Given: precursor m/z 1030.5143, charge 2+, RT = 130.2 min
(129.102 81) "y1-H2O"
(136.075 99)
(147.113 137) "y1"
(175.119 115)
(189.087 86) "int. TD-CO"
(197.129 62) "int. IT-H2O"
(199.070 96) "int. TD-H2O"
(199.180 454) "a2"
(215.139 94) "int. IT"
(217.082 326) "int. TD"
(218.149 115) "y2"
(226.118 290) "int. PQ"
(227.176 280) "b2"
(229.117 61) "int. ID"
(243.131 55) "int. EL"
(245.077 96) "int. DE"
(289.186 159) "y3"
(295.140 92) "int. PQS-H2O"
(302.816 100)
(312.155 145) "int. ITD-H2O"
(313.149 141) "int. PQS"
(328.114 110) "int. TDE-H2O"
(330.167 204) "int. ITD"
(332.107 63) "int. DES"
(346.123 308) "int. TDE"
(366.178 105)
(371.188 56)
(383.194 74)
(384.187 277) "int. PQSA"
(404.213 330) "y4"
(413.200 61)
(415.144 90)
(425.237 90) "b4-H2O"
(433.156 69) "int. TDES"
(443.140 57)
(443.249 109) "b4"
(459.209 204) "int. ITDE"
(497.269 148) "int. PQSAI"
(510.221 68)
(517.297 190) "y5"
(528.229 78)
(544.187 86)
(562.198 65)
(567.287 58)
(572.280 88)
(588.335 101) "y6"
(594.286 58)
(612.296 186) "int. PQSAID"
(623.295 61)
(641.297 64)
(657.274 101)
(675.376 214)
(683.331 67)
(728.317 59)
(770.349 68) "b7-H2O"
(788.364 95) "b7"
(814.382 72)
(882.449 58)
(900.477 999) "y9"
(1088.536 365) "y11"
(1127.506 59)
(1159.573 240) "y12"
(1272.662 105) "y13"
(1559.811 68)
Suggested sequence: LITDESELAGMPQSAIDAAK, 0.99
Chemical formula: C87H146N22O33S
Precursor mass error: -0.1 ppm
Intensity explained: 77%
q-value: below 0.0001
Source protein: oligopeptidase A (prlC, B4F015)
Species: Proteus mirabilis
Order not shown by the fragments: T3-D4, E5-E7, G10-M11, P12-S14

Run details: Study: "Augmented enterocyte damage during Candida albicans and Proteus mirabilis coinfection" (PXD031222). Organisms in this study: Candida albicans and Proteus mirabilis HI4320. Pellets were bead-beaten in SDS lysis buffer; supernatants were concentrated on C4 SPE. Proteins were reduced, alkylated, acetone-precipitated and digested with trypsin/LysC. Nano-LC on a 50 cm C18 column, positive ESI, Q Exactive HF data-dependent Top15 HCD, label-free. The sample: strain: HI4320; medium: KBM cell culture medium; treatment: none (unconditioned medium); time: 5 h. Digested with trypsin. Mass spectrometer used: Q Exactive HF.